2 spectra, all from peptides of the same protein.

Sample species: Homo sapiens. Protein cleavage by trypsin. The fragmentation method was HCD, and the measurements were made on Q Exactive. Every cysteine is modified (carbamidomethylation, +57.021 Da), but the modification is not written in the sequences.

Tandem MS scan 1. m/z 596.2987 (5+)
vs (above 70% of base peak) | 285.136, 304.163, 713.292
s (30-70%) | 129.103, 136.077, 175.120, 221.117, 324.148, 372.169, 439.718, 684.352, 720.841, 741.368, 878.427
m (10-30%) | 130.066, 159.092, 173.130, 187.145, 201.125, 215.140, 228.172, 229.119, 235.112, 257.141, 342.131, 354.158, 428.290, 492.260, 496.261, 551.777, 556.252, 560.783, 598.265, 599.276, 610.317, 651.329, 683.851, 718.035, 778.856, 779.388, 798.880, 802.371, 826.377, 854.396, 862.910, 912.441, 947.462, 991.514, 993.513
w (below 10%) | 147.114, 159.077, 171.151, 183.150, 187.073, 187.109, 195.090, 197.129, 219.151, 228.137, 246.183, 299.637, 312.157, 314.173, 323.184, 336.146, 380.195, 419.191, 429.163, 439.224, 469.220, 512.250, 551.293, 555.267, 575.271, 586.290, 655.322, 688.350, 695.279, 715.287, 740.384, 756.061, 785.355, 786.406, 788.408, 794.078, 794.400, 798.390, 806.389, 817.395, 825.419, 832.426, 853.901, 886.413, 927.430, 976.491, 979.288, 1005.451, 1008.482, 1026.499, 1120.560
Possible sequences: {"HFSPEDLTVKVQDDFVEIHGKHN(+0.98)ER": "99%"}
Assigned peaks: 304.163 [y2], 713.292 [b6], 285.136 [b2], 741.368 [y6], 372.169 [b3], 439.718 [y7++], 175.120 [y1], 684.352 [y5], 878.427 [y7], 201.125 [internal-TV], 560.783 [y9++], 257.141 [a2], 173.130 [internal-TV-CO], 598.265 [b5], 610.317 [y10++], 496.261 [y8++], 651.329 [y16+++], 556.252 [y4], 854.396 [y14-NH3++], 798.880 [y13++], 912.441 [y15++], 683.851 [y11++], 718.035 [y18+++], 342.131 [internal-PED], 229.119 [internal-DL], 354.158 [b3-H2O], 551.777 [y9-H2O++], 947.462 [y24+++], 187.145 [internal-LT-CO], 228.172 [internal-VK], 826.377 [b7], 428.290 [internal-TVKV], 862.910 [y14++], 235.112 [b4++], 215.140 [internal-LT], 991.514 [y8], 419.191 [y3], 695.279 [b6-H2O], 1026.499 [b9], 976.491 [y16++], 1120.560 [y9], 806.389 [b14++], 853.901 [y14-H2O++], 794.078 [y20+++], 429.163 [internal-SPED], 228.137 [internal-VQ], 195.090 [internal-HG], 469.220 [b4], 1008.482 [b9-H2O], 323.184 [internal-HGK], 197.129 [internal-LT-H2O], 380.195 [internal-EIH], 299.637 [b5++], 927.430 [b8]

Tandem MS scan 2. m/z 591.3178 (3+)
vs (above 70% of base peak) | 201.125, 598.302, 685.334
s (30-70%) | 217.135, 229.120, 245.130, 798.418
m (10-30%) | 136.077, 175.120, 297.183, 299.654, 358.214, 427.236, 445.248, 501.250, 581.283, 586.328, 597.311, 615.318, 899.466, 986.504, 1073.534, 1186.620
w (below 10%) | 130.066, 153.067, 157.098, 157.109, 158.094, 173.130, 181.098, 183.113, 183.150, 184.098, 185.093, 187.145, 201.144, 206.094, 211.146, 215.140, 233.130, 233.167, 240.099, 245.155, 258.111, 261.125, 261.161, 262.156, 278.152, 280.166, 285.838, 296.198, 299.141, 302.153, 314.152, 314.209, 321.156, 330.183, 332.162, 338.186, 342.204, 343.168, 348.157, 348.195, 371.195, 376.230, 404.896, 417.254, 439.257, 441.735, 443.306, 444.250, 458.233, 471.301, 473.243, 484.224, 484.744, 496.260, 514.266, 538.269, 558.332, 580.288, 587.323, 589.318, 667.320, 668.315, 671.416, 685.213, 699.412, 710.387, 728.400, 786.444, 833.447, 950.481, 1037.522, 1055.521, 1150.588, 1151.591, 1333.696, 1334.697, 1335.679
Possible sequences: {"DLLPFLSSTISPYYR": "99%"}
Assigned peaks: 685.334 [y5], 201.125 [a2], 598.302 [y4], 229.120 [b2], 245.130 [internal-PF], 217.135 [internal-PF-CO], 798.418 [y6], 1073.534 [y9], 358.214 [internal-LPF], 299.654 [y4++], 501.250 [y3], 175.120 [y1], 1186.620 [y10], 445.248 [internal-PFLS], 986.504 [y8], 899.466 [y7], 136.077 [imm. Y], 586.328 [b5], 338.186 [y2], 699.412 [b6], 342.204 [b3], 321.156 [y2-NH3], 343.168 [y5++], 187.145 [internal-TI-CO], 261.125 [internal-PY], 233.167 [internal-FL-CO], 558.332 [a5], 668.315 [y5-NH3], 157.098 [internal-SP-CO], 1334.697 [y11 M+1], 211.146 [internal-LP], 233.130 [internal-PY-CO], 185.093 [internal-SP], 671.416 [a6], 484.224 [y3-NH3], 1333.696 [y11], 1055.521 [y9-H2O], 580.288 [y4-H2O], 348.157 [internal-SPY], 261.161 [internal-FL], 471.301 [internal-LLPF], 786.444 [b7], 439.257 [b4], 667.320 [y5-H2O], 215.140 [internal-TI], 183.150 [internal-LP-CO], 330.183 [internal-FLS-H2O], 314.209 [a3], 158.094 [y1-NH3], 484.744 [y8-H2O++], 348.195 [internal-FLS], 157.109 [y1-H2O]

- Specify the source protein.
  Alpha-crystallin A chain (CRYAA, P02489).

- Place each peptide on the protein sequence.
  DLLPFLSSTISPYYR (35-49), HFSPEDLTVKVQDDFVEIHGKHNER (79-103).

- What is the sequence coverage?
  The peptides cover 40 of the 173 residues, i.e. 23%.